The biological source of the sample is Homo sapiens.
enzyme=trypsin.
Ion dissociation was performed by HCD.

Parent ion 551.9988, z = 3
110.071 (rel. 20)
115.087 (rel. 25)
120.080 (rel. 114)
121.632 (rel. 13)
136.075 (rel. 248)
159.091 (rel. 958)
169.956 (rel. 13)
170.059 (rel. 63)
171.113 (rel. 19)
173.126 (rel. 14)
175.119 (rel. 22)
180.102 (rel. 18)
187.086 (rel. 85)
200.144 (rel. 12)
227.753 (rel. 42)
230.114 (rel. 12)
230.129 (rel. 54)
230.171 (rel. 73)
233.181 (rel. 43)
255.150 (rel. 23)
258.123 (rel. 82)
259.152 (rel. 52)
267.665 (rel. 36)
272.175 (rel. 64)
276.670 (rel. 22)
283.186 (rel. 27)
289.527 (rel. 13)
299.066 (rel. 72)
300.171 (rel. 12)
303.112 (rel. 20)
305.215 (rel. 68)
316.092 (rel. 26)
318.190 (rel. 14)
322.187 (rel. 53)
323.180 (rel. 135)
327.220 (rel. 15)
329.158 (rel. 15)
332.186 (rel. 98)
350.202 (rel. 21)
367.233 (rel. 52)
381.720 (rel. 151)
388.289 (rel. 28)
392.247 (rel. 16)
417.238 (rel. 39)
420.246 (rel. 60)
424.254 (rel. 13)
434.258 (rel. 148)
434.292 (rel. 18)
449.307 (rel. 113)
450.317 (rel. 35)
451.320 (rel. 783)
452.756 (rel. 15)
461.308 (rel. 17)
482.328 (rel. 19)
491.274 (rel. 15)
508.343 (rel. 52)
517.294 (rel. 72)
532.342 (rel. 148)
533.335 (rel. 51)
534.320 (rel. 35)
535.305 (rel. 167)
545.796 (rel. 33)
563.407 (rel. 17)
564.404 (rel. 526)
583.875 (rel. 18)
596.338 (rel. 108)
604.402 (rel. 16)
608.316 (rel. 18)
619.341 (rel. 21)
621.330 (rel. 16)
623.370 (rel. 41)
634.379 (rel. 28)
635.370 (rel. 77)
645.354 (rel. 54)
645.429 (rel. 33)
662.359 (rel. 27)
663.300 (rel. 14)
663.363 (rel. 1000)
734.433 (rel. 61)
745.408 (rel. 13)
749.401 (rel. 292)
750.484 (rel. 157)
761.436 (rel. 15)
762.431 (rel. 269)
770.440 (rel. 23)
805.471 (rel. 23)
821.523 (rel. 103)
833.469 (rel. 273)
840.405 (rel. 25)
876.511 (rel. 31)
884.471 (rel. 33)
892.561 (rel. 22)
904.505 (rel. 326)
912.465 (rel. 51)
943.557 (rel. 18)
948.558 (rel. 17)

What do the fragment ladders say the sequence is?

At charge 3+, a precursor m/z of 551.9988 gives a neutral mass of 1652.975 Da.

y series read C-terminus first; origin at water plus a proton (19.018):
y1 451.320: +432.302 = K(+304.21)
y2 564.404: +113.084 = L/I
y3 750.484: +186.080 = W
y4 821.523: +71.039 = A
y5 892.561: +71.038 = A
What remains between the final y ion and the whole peptide (MH+)? 761.42 = a stretch that the mass alone does not identify

Reading the b ions from the N-terminus, with a proton (1.007) as the start:
b1 434.258: +433.251 = E with the terminal +304.21
b2 535.305: +101.047 = T
b3 663.363: +128.058 = Q
b4 762.431: +99.068 = V
b5 833.469: +71.038 = A
b6 904.505: +71.036 = A
Whole peptide (MH+, less water) minus the last b ion: 731.47 = a stretch that the mass alone does not identify

[TMTpro]-ETQVAAWLK[TMTpro] matches; calculated mass 1652.975 Da. The ladders do not distinguish L from I.

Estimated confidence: high, 99%
Fragment matches: 663.363 b3 | 159.091 imm W | 451.320 y1 | 564.404 y2 | 904.505 b6 | 833.469 b5 | 762.431 b4 | 535.305 b2 | 750.484 y3 | 434.258 b1 | 821.523 y4 | 258.123 internal AW | 635.370 a3 | 517.294 b2-H2O | 305.215 intact tag | 272.175 internal WL-CO | 734.433 a4 | 230.129 internal AW-CO | 645.354 b3-H2O | 367.233 y3-NH3++ | 876.511 a6 | 805.471 a5 | 892.561 y5 | 171.113 internal VA | 434.292 y1-NH3 | 329.158 internal AAW | 745.408 b4-NH3 | 300.171 internal WL | 230.114 internal TQ